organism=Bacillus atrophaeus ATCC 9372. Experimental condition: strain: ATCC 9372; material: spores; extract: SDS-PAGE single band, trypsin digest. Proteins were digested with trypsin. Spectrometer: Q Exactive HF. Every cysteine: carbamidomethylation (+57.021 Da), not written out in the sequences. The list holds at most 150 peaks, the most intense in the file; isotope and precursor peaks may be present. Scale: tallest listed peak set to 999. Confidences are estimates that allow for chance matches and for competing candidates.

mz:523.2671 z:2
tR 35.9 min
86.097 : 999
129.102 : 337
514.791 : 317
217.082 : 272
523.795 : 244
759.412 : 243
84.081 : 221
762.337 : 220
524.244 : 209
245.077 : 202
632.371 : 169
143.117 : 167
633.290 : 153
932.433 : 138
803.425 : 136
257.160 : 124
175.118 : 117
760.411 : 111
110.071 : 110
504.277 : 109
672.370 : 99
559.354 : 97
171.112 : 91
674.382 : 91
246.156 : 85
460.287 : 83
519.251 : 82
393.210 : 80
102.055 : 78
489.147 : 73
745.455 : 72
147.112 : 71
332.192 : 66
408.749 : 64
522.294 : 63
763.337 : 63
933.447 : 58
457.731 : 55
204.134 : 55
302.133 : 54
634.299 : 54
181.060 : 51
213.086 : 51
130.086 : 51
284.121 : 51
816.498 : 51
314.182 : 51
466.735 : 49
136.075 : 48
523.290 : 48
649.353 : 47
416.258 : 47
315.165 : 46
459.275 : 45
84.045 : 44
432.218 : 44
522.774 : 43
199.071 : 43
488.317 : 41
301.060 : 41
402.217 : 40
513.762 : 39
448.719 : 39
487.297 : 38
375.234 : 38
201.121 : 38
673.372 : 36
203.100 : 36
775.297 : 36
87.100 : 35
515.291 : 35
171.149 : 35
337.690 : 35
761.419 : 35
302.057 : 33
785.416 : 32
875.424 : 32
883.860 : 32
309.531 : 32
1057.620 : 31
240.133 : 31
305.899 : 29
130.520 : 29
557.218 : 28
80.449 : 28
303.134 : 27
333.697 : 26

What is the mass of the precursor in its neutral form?
It comes to 1044.520 Da, via (m/z − 1.00728) × 2.

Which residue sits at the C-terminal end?
It is arginine (R).

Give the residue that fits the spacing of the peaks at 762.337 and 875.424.
The peaks are 113.087 apart, matching leucine or isoleucine (L/I) with residue mass 113.084.

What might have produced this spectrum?
IGIENSGEAR, very high, 99%

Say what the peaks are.
84.05 immonium E-H2O, 86.10 immonium L/I, 87.10 immonium L/I isotope, 102.06 immonium E, 143.12 a2+, 171.11 b2+, 175.12 y1+, 246.16 y2+, 432.22 y4+, 519.25 y5+, 633.29 y6+, 634.30 y6+ isotope, 762.34 y7+, 763.34 y7+ isotope, 875.42 y8+, 932.43 y9+

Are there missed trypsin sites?
None present.

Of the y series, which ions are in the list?
y1, y2, y4, y5, y6, y7, y8 and y9.